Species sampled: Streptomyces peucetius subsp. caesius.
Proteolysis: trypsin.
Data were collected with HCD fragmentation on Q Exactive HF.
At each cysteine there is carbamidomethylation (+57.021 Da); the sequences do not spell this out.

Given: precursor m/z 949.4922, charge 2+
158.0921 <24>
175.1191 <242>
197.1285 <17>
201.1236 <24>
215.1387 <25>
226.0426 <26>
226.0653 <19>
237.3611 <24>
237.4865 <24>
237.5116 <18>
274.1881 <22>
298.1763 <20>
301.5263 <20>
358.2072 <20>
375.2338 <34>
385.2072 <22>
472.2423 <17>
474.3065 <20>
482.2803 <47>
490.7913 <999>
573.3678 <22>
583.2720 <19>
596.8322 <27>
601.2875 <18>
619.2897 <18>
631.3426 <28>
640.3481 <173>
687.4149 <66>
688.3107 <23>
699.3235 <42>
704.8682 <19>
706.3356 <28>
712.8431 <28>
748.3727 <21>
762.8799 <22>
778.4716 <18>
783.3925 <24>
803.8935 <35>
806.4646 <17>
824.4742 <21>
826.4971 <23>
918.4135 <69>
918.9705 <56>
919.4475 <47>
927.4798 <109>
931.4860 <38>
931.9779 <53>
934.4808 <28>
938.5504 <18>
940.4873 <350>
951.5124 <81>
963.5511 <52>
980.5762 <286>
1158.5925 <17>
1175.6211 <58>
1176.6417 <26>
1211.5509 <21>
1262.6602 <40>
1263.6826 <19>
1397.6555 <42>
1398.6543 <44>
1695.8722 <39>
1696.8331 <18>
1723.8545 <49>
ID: LTTSSESPDHRNVVTVR - 0.99
Modified residues: none; Formula: C78H132N26O29; Monoisotopic mass: 1896.9654 Da; Protein's organism: Streptomyces peucetius; Neutral mass: 1896.970 Da
Peaks accounted for:
y1 175.12
y2 274.19
y3 375.23
y4 474.31
y5 573.37
y6 687.41
y8 980.58
y8²⁺ 490.79
y10²⁺ 596.83
y11²⁺ 640.35
y12²⁺ 704.87
b2 215.14
b6 619.29
b7 706.34
b9 918.41
b11 1211.55
b13²⁺ 712.84
b16 1723.85
y1-NH3 158.09
y3-NH3 358.21
y7-NH3 826.50
y8-NH3 963.55
y8-NH3²⁺ 482.28
y10-NH3 1175.62
y11-NH3 1262.66
y11-H2O²⁺ 631.34
y14-NH3²⁺ 783.39
b2-H2O 197.13
b3-H2O 298.18
b4-H2O 385.21
b5-H2O 472.24
b6-H2O 601.29
b7-H2O 688.31
b15-H2O²⁺ 803.89
a16 1695.87
parent-H2O²⁺ 940.49
int VT 201.12